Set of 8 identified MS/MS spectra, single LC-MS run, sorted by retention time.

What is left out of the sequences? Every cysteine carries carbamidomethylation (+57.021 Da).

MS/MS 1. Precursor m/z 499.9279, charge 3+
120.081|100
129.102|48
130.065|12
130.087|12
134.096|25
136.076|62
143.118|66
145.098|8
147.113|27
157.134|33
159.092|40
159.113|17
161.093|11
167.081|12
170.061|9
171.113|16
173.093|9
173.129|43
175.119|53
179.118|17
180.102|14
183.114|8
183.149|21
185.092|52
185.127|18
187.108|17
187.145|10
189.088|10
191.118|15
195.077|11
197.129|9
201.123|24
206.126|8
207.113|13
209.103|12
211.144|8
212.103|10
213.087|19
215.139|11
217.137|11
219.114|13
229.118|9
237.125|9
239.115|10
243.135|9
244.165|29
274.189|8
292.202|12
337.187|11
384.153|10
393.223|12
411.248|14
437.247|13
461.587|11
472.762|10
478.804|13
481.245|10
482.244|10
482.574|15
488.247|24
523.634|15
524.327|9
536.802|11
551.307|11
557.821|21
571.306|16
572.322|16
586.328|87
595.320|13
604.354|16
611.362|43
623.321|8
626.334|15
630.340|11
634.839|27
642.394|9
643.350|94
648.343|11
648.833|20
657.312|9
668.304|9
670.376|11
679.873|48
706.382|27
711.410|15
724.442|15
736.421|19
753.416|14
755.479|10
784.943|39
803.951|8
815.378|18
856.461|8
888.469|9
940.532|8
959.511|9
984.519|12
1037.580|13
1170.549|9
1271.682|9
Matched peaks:
175.119  y(1) +R
437.247  y(6)^2
472.762  y(7)^2 +A
557.821  y(9)^2 +IG
586.328  y(10)^2 +G
643.350  y(11)^2 +N
461.587  y(12)^3 +P
213.087  b(2) +DP
384.153  b(4) +NG
571.306  y(4)-17
670.376  y(5)-17
856.461  y(6)-17
984.519  y(8)-17
634.839  y(11)-17^2
195.077  b(2)-18
185.092  a(2)
159.092  immonium W
Rank 1: DPNGIGAWVAWRR (prob. 0.99)

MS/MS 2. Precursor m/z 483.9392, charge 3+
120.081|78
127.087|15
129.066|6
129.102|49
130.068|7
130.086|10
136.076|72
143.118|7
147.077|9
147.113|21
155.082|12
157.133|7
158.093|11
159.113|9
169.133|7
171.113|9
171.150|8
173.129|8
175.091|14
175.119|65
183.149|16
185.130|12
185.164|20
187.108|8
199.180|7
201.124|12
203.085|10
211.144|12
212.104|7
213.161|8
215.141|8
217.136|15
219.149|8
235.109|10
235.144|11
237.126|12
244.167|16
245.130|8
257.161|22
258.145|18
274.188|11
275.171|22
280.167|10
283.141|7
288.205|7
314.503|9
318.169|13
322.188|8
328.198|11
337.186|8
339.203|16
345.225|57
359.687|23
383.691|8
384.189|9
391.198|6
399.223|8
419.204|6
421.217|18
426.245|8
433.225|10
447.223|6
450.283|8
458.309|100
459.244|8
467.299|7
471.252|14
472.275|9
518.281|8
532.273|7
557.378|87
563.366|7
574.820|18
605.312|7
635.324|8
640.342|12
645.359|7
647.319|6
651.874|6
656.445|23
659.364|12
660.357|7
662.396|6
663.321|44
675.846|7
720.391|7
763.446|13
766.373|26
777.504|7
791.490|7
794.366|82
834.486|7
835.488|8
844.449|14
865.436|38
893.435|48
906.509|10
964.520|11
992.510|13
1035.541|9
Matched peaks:
175.119  y(1) +R
274.188  y(2) +V
345.225  y(3) +A
458.309  y(4) +I
557.378  y(5) +V
656.445  y(6) +V
651.874  y(11)^2
419.204  b(3) +FDR
663.321  b(5) +PF
794.366  b(6) +M
893.435  b(7) +V
447.223  b(7)^2
992.510  b(8) +V
158.093  y(1)-17
257.161  y(2)-17
328.198  y(3)-17
235.109  a(2)
766.373  a(6)
865.436  a(7)
143.118  int. AV-28
157.133  int. IA-28
171.113  int. AV
185.130  int. IA
185.164  int. VI-28
213.161  int. VI
245.130  int. PF
532.273  int. RPFM
120.081  immonium F
Rank 1: FDRPFMVVIAVR (prob. 0.99)
Species: Dicentrarchus labrax

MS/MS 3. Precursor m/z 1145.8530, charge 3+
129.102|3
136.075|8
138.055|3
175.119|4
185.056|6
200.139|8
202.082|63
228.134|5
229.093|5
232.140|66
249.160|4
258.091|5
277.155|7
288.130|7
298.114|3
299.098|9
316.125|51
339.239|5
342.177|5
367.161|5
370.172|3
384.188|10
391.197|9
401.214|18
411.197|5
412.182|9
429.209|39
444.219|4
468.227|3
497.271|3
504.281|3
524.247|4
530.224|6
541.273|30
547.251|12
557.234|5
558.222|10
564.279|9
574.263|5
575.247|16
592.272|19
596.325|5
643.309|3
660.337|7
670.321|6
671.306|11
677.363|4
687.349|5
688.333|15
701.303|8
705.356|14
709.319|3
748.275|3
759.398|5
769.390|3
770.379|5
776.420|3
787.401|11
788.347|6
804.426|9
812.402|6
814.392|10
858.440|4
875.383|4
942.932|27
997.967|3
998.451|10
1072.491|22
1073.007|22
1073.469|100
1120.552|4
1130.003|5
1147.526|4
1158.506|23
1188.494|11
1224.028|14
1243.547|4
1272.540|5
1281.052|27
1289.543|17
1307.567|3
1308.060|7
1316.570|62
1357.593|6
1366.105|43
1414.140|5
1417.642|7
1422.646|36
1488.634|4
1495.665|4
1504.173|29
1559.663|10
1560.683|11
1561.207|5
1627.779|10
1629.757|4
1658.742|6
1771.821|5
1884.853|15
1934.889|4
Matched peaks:
175.119  y(1) +R
232.140  y(2) +G
444.219  y(4) +PD
541.273  y(5) +P
701.303  y(6) +C
1073.469  y(10)
1188.494  y(11) +D
1289.543  y(12) +T
1417.642  y(13) +K
709.319  y(13)^2
1627.779  y(15) +PL
814.392  y(15)^2
1884.853  y(17) +PC
942.932  y(17)^2
1072.491  y(19)^2 +MQ
1130.003  y(20)^2 +D
1158.506  y(21)^2 +G
1224.028  y(22)^2 +M
1281.052  y(23)^2 +N
1316.570  y(24)^2 +A
1366.105  y(25)^2 +V
1422.646  y(26)^2 +L
1504.173  y(27)^2 +Y
202.082  b(2) +SN
316.125  b(3) +N
429.209  b(4) +L
592.272  b(5) +Y
705.356  b(6) +L
804.426  b(7) +V
1120.552  b(10) +ANM
524.247  y(5)-17
997.967  y(18)-18^2
998.451  y(18)-17^2
1307.567  y(24)-18^2
1308.060  y(24)-17^2
1357.593  y(25)-17^2
1414.140  y(26)-17^2
1495.665  y(27)-17^2
185.056  b(2)-17
298.114  b(3)-18
299.098  b(3)-17
411.197  b(4)-18
412.182  b(4)-17
574.263  b(5)-18
575.247  b(5)-17
687.349  b(6)-18
688.333  b(6)-17
787.401  b(7)-17
858.440  b(8)-17
288.130  a(3)
401.214  a(4)
564.279  a(5)
677.363  a(6)
200.139  int. NL-28
228.134  int. NL
229.093  int. NN
249.160  int. LY-28
258.091  int. PC
277.155  int. LY
339.239  int. PLK
342.177  int. NNL
367.161  int. PPDG
391.197  int. NLY
468.227  int. PCPL
504.281  int. NLYL
596.325  int. PCPLK
136.075  immonium Y
Rank 1: SNNLYLVANMGDMQPCPLKTDPTSSCPPDGR (prob. 0.99)
Species: Dicentrarchus labrax

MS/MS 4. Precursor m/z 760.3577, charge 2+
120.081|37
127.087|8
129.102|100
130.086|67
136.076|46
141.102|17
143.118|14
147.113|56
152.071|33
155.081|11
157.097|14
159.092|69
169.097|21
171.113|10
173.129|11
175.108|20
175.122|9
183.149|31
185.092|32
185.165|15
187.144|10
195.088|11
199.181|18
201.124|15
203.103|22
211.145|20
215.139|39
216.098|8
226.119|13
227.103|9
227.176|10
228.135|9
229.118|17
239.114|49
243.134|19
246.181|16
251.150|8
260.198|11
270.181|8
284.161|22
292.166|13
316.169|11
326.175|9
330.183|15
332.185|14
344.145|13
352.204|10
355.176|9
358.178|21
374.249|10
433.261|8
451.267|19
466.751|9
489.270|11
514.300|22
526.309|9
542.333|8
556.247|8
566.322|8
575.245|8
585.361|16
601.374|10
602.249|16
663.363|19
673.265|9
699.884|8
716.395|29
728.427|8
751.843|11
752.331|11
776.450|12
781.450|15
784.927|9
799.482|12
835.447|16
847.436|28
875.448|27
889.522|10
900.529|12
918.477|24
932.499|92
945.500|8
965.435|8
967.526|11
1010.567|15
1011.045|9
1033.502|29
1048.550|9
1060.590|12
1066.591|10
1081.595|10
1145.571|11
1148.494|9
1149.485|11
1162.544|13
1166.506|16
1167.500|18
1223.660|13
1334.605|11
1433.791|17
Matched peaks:
147.113  y(1) +K
246.181  y(2) +V
601.374  y(5) +QQV
716.395  y(6) +D
847.436  y(7) +M
918.477  y(8) +A
1033.502  y(9) +D
1162.544  y(10) +E
358.178  b(3) +[-17.0265]-QFV
602.249  b(5) +ED
129.102  y(1)-18
130.086  y(1)-17
330.183  a(3)
751.843  precursor-17^2
344.145  int. VED
120.081  immonium F
Rank 1: [-17.0265]-QFVEDAMDQQVVK (prob. 0.99)
Species: Dicentrarchus labrax

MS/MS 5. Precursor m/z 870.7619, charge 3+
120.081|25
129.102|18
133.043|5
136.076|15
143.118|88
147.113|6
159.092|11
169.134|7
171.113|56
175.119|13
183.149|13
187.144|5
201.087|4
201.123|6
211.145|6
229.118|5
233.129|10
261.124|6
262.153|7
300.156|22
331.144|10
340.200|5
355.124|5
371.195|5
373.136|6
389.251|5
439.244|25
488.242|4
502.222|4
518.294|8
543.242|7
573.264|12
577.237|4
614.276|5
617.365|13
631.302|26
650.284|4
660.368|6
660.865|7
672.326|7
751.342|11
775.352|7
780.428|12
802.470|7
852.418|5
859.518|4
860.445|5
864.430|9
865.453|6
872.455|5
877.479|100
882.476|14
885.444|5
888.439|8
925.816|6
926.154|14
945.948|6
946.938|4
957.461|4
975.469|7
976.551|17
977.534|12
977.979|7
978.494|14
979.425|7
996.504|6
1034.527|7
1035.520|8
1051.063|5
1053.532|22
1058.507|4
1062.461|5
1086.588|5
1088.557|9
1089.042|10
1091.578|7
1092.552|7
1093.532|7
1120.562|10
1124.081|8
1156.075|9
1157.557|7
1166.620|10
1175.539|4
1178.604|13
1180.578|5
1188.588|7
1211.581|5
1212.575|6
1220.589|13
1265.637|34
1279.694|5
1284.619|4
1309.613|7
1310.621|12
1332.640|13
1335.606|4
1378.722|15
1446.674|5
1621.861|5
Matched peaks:
175.119  y(1) +R
389.251  y(3) +TL
518.294  y(4) +E
617.365  y(5) +V
780.428  y(6) +Y
877.479  y(7) +P
439.244  y(7)^2
976.551  y(8) +V
1091.578  y(9) +D
1178.604  y(10) +S
1265.637  y(11) +S
1378.722  y(12) +I
1621.861  y(14) +DK
977.979  y(16)^2 +WM[+15.9949]
1034.527  y(17)^2 +I
1120.562  y(19)^2 +GD
1156.075  y(20)^2 +A
1220.589  y(21)^2 +E
171.113  b(2) +AV
300.156  b(3) +E
371.195  b(4) +A
543.242  b(6) +GD
860.445  y(7)-17
1088.557  y(19)-64^2
1188.588  y(21)-64^2
1211.581  y(21)-18^2
143.118  a(2)
201.087  int. EA
201.123  int. IS
229.118  int. VE
233.129  int. PY-28
261.124  int. PY
373.136  int. EAGD
136.076  immonium Y
159.092  immonium W
Rank 1: AVEAGDIWM[+15.9949]DKISSDVPYVETLR (prob. 0.99)
Species: Dicentrarchus labrax

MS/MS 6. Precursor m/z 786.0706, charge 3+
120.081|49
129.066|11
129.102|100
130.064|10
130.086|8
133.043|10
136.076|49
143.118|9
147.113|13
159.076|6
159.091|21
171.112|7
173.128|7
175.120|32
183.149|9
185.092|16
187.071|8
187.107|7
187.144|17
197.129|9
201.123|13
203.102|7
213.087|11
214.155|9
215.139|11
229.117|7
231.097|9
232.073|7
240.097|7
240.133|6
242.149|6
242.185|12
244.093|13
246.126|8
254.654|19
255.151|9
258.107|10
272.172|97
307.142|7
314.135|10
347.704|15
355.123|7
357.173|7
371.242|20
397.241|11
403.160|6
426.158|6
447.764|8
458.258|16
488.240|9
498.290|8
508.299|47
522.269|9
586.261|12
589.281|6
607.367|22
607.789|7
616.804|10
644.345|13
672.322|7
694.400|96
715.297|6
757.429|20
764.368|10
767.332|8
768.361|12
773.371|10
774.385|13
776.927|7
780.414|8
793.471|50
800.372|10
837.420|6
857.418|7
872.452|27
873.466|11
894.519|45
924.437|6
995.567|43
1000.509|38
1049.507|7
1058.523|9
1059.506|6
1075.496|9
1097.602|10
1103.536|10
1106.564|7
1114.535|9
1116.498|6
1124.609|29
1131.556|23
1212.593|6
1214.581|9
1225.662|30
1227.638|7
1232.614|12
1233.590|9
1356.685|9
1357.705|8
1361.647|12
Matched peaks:
175.120  y(1) +R
272.172  y(2) +P
371.242  y(3) +V
508.299  y(4) +H
254.654  y(4)^2
607.367  y(5) +V
694.400  y(6) +S
347.704  y(6)^2
793.471  y(7) +V
397.241  y(7)^2
894.519  y(8) +T
447.764  y(8)^2
995.567  y(9) +T
498.290  y(9)^2
1124.609  y(10) +E
1225.662  y(11) +T
1356.685  y(12) +M
242.185  b(2) +KL
458.258  b(4) +TD
644.345  b(5) +W
757.429  b(6) +L
872.452  b(7) +D
1000.509  b(8) +Q
1131.556  b(9) +M
1232.614  b(10) +T
616.804  b(10)^2
1361.647  b(11) +E
1049.507  y(18)-17^2
1214.581  b(10)-18
672.322  b(11)-18^2
773.371  b(13)-18^2
173.128  int. TV-28
185.092  int. TT-18
187.107  int. VS
187.144  int. LT-28
197.129  int. VP
201.123  int. TV
203.102  int. TT
213.087  int. TE-18
215.139  int. LT
229.117  int. LD
231.097  int. TE
244.093  int. DQ
403.160  int. TDW
159.091  immonium W
Rank 1: KLTDWLDQMTETTVSVHVPR (prob. 0.99)
Species: Dicentrarchus labrax

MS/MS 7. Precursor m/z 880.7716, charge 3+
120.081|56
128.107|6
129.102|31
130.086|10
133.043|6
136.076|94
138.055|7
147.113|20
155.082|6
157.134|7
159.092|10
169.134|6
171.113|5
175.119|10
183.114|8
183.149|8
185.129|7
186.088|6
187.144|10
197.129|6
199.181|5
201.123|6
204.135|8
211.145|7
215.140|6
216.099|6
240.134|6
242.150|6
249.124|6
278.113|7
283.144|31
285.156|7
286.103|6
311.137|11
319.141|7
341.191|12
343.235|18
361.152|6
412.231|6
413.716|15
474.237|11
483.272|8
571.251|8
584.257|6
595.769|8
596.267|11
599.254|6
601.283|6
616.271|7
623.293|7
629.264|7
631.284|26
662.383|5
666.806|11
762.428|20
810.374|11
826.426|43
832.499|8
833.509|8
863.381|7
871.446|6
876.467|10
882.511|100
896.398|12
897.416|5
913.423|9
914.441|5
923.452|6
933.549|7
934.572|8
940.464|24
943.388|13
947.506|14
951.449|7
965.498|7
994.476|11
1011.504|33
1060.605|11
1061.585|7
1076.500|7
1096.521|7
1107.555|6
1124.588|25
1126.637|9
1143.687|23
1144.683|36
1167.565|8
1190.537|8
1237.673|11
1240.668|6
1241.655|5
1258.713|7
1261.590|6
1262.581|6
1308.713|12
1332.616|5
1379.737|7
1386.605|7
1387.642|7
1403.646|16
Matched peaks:
147.113  y(1) +K
204.135  y(2) +G
341.191  y(3) +H
412.231  y(4) +A
483.272  y(5) +A
826.426  y(8) +PM[+15.9949]V
413.716  y(8)^2
940.464  y(9) +N
1011.504  y(10) +A
1124.588  y(11) +I
1237.673  y(12) +I
1308.713  y(13) +A
1379.737  y(14) +A
311.137  b(2) +YF
629.264  b(5) +GNF
913.423  b(8) +GNL
1076.500  b(9) +Y
1190.537  b(10) +N
1332.616  b(12) +AA
1403.646  b(13) +A
129.102  y(1)-18
130.086  y(1)-17
762.428  y(8)-64
876.467  y(9)-64
923.452  y(9)-17
947.506  y(10)-64
994.476  y(10)-17
1107.555  y(11)-17
896.398  b(8)-17
1386.605  b(13)-17
283.144  a(2)
157.134  int. AI-28
171.113  int. VA
185.129  int. AI
186.088  int. NA
242.150  int. VAA
278.113  int. YN
285.156  int. GNL
319.141  int. FGN
623.293  int. PM[+15.9949]VAAH
120.081  immonium F
136.076  immonium Y
Rank 1: YFGNFGNLYNAAAIIANPM[+15.9949]VAAHGK (prob. 0.99)
Species: Dicentrarchus labrax

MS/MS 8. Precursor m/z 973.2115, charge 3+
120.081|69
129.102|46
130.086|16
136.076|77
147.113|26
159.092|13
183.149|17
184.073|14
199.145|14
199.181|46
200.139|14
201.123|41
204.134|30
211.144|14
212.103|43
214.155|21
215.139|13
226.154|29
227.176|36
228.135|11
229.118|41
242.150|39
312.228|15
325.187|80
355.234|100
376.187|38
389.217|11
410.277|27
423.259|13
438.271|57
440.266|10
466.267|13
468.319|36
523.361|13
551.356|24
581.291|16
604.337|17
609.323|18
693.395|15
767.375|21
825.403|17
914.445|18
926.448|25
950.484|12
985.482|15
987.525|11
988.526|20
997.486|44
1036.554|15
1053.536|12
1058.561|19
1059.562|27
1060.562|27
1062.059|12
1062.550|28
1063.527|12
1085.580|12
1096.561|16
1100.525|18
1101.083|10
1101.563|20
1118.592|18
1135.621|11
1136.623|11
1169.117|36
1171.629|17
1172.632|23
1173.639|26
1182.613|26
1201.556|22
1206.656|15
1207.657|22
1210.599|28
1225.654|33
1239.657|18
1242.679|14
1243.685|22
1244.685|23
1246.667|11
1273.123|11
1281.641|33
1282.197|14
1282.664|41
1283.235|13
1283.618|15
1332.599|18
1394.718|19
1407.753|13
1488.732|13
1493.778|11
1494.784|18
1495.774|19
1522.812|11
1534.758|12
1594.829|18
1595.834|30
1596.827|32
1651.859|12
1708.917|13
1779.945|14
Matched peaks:
147.113  y(1) +K
423.259  y(3) +YI
609.323  y(5) +AD
825.403  y(7) +TD
926.448  y(8) +T
997.486  y(9) +A
1096.561  y(10) +V
1210.599  y(11) +N
1281.641  y(12) +A
1394.718  y(13) +L
1522.812  y(14) +K
1651.859  y(15) +E
1062.059  y(19)^2
1118.592  y(20)^2 +I
1169.117  y(21)^2 +T
1225.654  y(22)^2 +I
1282.197  y(23)^2 +I
227.176  b(2) +LL
355.234  b(3) +Q
468.319  b(4) +I
129.102  y(1)-18
130.086  y(1)-17
1053.536  y(19)-17^2
199.181  a(2)
136.076  immonium Y
Rank 1: LLQIITIQTEIEKLANVATTDADYIK (prob. 0.99)
Species: Dicentrarchus labrax

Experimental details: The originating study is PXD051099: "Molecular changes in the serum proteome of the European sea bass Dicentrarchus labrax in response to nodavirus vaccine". The sample was obtained from Dicentrarchus labrax. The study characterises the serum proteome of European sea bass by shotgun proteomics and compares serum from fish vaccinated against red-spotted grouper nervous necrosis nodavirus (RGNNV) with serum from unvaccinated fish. Serum proteins run briefly into SDS-PAGE, excised as a single band, trypsin digested; peptides separated by reverse-phase nanoLC (Vanquish Neo) and analysed label-free on an Orbitrap Exploris 480. Conditions of this sample: material: blood serum. Digestion protease: trypsin. Acquisition was done on Orbitrap Exploris 480.